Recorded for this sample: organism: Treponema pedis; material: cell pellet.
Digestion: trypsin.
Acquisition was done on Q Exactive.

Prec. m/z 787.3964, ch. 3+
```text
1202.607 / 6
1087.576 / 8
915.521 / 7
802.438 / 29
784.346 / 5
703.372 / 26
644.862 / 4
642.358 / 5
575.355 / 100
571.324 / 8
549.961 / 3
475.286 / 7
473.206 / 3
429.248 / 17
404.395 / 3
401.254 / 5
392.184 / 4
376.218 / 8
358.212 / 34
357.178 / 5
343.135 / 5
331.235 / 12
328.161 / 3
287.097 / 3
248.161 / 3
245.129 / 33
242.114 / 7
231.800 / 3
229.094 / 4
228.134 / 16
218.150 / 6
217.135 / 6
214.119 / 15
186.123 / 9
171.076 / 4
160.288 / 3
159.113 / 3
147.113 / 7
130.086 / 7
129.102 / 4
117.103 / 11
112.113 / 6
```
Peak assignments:
- 147.113: y1 +K
- 248.161: y2 +T
- 376.218: y3 +Q
- 475.286: y4 +V
- 703.372: y6 +NN
- 802.438: y7 +V
- 915.521: y8 +I
- 1087.576: y10 +GD
- 228.134: b2 +VQ
- 357.178: b3 +E
- 129.102: y1-H2O
- 130.086: y1-NH3
- 358.212: y3-H2O
- 571.324: y5-H2O
- 784.346: b8-NH3
- 287.097: internal NGD
- 328.161: internal VNN
Best match: VQENTAASATSVNGDIVNNVQTK (0.90)
Modifications: none
Chemical formula: C96H162N30O39
Monoisotopic mass: 2359.1615 Da
Precursor mass error: +2.5 ppm
Explained intensity: 40%
Backbone bonds with an ion: 10 of 22
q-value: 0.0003
Source protein: TldD/PmbA (TPE_2187, S6A4Q5)
Location: 21-43
Order not fixed by the main ion series: V1-Q2, N4-N13, G14-D15